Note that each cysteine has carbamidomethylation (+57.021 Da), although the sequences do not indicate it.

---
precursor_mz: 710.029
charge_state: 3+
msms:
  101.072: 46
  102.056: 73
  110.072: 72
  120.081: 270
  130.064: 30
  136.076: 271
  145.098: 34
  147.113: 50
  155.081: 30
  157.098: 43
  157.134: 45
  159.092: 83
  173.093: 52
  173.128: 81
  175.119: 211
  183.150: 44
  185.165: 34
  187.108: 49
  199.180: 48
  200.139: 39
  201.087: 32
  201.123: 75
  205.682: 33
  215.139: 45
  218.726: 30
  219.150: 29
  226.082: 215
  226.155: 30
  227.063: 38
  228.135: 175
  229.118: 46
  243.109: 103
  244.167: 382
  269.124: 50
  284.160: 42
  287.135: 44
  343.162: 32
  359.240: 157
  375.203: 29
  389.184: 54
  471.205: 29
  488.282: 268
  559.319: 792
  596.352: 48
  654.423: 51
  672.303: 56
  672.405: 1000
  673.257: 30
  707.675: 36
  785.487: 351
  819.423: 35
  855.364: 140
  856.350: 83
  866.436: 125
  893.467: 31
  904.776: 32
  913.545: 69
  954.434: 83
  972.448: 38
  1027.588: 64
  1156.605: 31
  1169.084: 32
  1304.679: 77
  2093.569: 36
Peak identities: 101.072 imm Q, 102.056 imm E, 157.098 a2, 173.093 internal-AE-CO, 173.128 internal-LS-CO, 175.119 y1, 187.108 internal-SV, 201.087 internal-AE, 201.123 internal-LS, 229.118 internal-DL, 243.109 internal-NQ, 284.160 b3, 343.162 internal-NDL, 359.240 y3, 471.205 internal-PVCN, 488.282 y4, 559.319 y5, 672.405 y6, 673.257 b6, 785.487 y7, 855.364 b8-H2O, 856.350 b8-NH3, 913.545 y8, 954.434 b9-H2O, 972.448 b9, 1027.588 y9
Matches:
1) SPVCNDLSVENQLLAEALR, probability 0.99
Molecular formula: C89H150N26O32S; Calculated mass: 2127.0630 Da; Share of listed intensity explained: 59%; Cleavages seen: 11 of 18; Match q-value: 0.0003; From protein: Present in the outer mitochondrial membrane proteome 10 (Tb11.01.4740, Q382L8); Location: 61-79; Organism: Trypanosoma brucei

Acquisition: organism=Trypanosoma brucei. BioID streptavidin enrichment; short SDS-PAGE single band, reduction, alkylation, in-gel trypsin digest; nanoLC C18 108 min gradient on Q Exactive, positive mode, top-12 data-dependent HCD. Recorded for this sample: material: cells; time: bloodstream form. Proteolysis was carried out with trypsin. Mass spectrometer: Q Exactive. Peaks come from MaxQuant's processed lists, in which most multiply charged fragments are given as 1+.